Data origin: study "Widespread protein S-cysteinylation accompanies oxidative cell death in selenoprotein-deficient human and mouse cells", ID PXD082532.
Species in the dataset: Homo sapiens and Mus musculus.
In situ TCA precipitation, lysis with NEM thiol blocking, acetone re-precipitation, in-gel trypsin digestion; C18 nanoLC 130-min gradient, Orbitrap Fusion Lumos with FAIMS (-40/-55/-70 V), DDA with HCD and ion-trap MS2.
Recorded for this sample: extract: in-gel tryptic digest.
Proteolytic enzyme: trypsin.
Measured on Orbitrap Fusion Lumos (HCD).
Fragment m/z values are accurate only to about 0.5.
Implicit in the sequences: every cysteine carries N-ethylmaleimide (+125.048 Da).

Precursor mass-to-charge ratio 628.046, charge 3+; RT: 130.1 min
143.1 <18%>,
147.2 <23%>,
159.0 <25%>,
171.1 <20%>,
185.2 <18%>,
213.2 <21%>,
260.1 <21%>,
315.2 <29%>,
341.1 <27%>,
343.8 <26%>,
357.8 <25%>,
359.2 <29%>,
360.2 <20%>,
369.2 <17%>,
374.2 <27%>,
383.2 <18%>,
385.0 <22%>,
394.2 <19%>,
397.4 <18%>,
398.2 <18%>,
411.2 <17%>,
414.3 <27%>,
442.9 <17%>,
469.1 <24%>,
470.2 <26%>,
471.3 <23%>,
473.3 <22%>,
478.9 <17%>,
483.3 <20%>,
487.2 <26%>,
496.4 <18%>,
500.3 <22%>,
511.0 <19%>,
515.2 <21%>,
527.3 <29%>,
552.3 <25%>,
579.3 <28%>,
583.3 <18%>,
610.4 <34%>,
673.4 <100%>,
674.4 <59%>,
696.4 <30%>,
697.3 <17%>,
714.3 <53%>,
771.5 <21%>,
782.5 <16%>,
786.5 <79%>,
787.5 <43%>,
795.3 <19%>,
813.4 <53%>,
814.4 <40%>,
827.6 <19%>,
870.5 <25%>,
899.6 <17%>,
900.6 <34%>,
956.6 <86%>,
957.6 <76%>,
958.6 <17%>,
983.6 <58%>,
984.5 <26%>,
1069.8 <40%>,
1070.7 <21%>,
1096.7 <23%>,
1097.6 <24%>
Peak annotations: 147.2 (y1), 260.1 (y2), 359.2 (y3), 487.2 (y4), 673.4 (y5), 786.5 (y6), 899.6 (y7), 956.6 (y8), 478.9 (y8^2+), 1069.8 (y9), 771.5 (y13^2+), 341.1 (b3), 171.1 (b3^2+), 714.3 (b6), 357.8 (b6^2+), 813.4 (b7), 983.6 (b9), 1096.7 (b10), 696.4 (b6-18), 483.3 (b9-18^2+), 185.2 (a2), 159.0 (imm. W), 787.5 (y6 M+1), 984.5 (b9 M+1), 1070.7 (y9 M+1)
Proposed peptide: [+26.0157]-EGKPYLVLGLLWQVIK
Match confidence: 75%
Close rivals: something else, probability 25%
Precursor neutral mass: 1881.116 Da